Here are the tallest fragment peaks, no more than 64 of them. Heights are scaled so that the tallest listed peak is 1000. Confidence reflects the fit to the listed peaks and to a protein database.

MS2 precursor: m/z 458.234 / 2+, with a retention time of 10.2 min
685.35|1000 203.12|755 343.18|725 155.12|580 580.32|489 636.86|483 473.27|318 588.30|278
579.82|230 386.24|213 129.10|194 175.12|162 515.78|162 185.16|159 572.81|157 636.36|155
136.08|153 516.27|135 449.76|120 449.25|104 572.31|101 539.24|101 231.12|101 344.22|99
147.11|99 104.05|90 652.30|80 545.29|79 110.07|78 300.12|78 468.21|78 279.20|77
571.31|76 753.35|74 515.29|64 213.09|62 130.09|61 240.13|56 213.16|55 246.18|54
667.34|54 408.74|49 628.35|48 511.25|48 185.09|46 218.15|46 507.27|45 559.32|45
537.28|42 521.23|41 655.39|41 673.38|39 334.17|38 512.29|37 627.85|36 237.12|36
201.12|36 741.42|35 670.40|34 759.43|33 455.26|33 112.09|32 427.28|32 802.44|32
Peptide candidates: {"VMPDSPAAK": "99%"}
Modifications: none
Intensity explained: 49%
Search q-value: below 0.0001
Protein: PDZ/DHR/GLGF domain protein (Amuc_1844, B2UN50)
Species: Akkermansia muciniphila
Peak identities:
685.35|1000 [y(7)] 203.12|755 [a(2)] 343.18|725 [y(7)++] 155.12|580 [none] 580.32|489 [none] 636.86|483 [none] 473.27|318 [y(5)] 588.30|278 [y(6)]
579.82|230 [none] 386.24|213 [y(4)] 129.10|194 [y(1)-H2O] 175.12|162 [none] 515.78|162 [none] 185.16|159 [none] 572.81|157 [none] 636.36|155 [none]
136.08|153 [none] 516.27|135 [none] 449.76|120 [none] 449.25|104 [none] 572.31|101 [none] 539.24|101 [internal PDSPAA] 231.12|101 [b(2)] 344.22|99 [none]
147.11|99 [y(1)] 104.05|90 [immonium M] 652.30|80 [none] 545.29|79 [none] 110.07|78 [none] 300.12|78 [internal PDS] 468.21|78 [internal PDSPA] 279.20|77 [none]
571.31|76 [none] 753.35|74 [none] 515.29|64 [none] 213.09|62 [internal PD] 130.09|61 [y(1)-NH3] 240.13|56 [internal PAA] 213.16|55 [none] 246.18|54 [none]
667.34|54 [y(7)-H2O] 408.74|49 [none] 628.35|48 [none] 511.25|48 [none] 185.09|46 [internal SP] 218.15|46 [y(2)] 507.27|45 [none] 559.32|45 [none]
537.28|42 [none] 521.23|41 [none] 655.39|41 [none] 673.38|39 [none] 334.17|38 [y(7)-H2O++] 512.29|37 [none] 627.85|36 [none] 237.12|36 [none]
201.12|36 [y(2)-NH3] 741.42|35 [none] 670.40|34 [none] 759.43|33 [none] 455.26|33 [y(5)-H2O] 112.09|32 [none] 427.28|32 [none] 802.44|32 [none]

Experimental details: The material is from Akkermansia muciniphila ATCC BAA-835. Experimental condition: strain: MucT (ATCC BAA-835); material: cells; medium: basal medium; treatment: vehicle control; time: 21 h. Digestion protease: trypsin. Which instrument and fragmentation? Orbitrap Exploris 480 and HCD.